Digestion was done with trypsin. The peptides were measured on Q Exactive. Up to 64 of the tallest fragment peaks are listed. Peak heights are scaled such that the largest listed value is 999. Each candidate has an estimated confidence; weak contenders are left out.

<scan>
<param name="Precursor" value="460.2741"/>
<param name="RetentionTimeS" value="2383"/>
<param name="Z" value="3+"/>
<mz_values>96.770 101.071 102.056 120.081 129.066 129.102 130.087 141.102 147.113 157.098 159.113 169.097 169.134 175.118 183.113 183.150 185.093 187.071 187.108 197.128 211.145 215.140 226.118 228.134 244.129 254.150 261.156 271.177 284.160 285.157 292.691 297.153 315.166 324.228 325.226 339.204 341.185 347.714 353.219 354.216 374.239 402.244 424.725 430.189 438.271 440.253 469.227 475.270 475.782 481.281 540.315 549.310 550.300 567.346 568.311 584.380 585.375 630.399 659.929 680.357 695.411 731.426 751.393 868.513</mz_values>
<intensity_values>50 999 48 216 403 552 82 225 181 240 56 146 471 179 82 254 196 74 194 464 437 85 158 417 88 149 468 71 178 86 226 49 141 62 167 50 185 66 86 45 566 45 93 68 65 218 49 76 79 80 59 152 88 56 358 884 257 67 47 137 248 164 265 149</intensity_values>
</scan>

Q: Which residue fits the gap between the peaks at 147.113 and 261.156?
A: The two peaks differ by 114.043; this matches asparagine (N), residue mass 114.043.

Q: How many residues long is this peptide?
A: 14 residues in total.

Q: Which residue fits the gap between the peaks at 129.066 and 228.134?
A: For a gap of 99.068, the match is valine (V), with residue mass 99.068.

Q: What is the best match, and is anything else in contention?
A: GAVSPVGVQPILNK (very high)

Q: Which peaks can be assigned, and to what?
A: 101.071 is a2, 129.066 is b2, 129.102 is y1-H2O, 130.087 is y1-NH3, 147.113 is y1, 157.098 is VG internal, 159.113 is VS-CO internal, 169.097 is VS-H2O internal, 169.134 is PV-CO internal, 183.150 is PI-CO internal, 185.093 is SP internal, 187.108 is VS internal, 197.128 is PV internal, 211.145 is PI internal, 226.118 is QP internal, 228.134 is b3, 244.129 is y2-NH3, 254.150 is PVG internal, 261.156 is y2, 284.160 is VSP internal, 285.157 is GVQ internal, 292.691 is y5++, 297.153 is b4-H2O, 315.166 is b4, 324.228 is PIL internal, 339.204 is QPI internal, 353.219 is PVGV internal, 374.239 is y3, 438.271 is VQPI internal, 475.782 is y9-NH3++, 540.315 is a7, 550.300 is b7-H2O, 567.346 is y5-NH3, 568.311 is b7, 584.380 is y5, 695.411 is y6-NH3